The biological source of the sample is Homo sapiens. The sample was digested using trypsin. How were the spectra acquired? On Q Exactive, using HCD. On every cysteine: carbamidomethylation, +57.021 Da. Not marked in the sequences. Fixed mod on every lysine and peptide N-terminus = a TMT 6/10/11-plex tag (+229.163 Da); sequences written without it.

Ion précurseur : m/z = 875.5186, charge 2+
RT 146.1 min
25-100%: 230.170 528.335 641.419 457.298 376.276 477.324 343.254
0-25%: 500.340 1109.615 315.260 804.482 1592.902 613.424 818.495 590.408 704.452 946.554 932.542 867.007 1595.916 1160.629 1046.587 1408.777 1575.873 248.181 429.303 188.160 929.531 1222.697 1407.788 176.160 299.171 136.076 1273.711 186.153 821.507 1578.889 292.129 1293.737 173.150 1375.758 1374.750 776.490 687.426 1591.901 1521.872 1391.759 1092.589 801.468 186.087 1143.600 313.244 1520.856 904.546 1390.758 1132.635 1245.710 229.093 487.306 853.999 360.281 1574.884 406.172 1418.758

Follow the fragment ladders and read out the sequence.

The precursor is at m/z 875.5186, its charge is 2+, and its neutral mass is 1749.023 Da.

y ladder from the C-terminus, baseline water + proton = 19.018:
y1 376.276: +357.258 = K(+229.16)
y2 477.324: +101.048 = T
y3 590.408: +113.084 = L/I
y4 704.452: +114.044 = N
y5 818.495: +114.043 = N
y6 946.554: +128.059 = Q
y7 1109.615: +163.061 = Y
y8 1222.697: +113.082 = L/I
y9 1293.737: +71.040 = A
y10 1407.788: +114.051 = N
Subtract the last y ion from the whole peptide (MH+): 342.24 = L/I with the terminal +229.16

In the b series, reading runs from the N-terminus and begins at a proton (1.007):
b1 343.254: +342.247 = L/I with the terminal +229.16
b2 457.298: +114.044 = N
b3 528.335: +71.037 = A
b4 641.419: +113.084 = L/I
b5 804.482: +163.063 = Y
b6 932.542: +128.060 = Q
b7 1046.587: +114.045 = N
b8 1160.629: +114.042 = N
b9 1273.711: +113.082 = L/I
b10 1374.750: +101.039 = T
MH+ - H2O - last b ion: 357.27 = K(+229.16)

The sequence assigned to this spectrum is LNAIYQNNLTK, and its computed mass is 1749.019 Da. Caveat: nothing in these steps tells L from I.

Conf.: very high, 99%
Annotation:
y1 376.276
y2 477.324
y3 590.408
y4 704.452
y5 818.495
y6 946.554
y7 1109.615
y8 1222.697
y9 1293.737
y10 1407.788
b1 343.254
b2 457.298
b3 528.335
b4 641.419
b5 804.482
b6 932.542
b7 1046.587
b8 1160.629
b9 1273.711
b10 1374.750
y4-NH3 687.426
y5-NH3 801.468
y6-NH3 929.531
y7-NH3 1092.589
y10-NH3 1390.758
b8-NH3 1143.600
a1 315.260
a2 429.303
a3 500.340
a4 613.424
a5 776.490
a6 904.546
a8 1132.635
a9 1245.710
parent-NH3++ 867.007
internal NA 186.087
internal NN 229.093
internal YQ 292.129
internal NAI 299.171
internal YQN 406.172
immonium Y 136.076
intact tag 230.170
b10 M+1 1375.758
y10-NH3 M+1 1391.759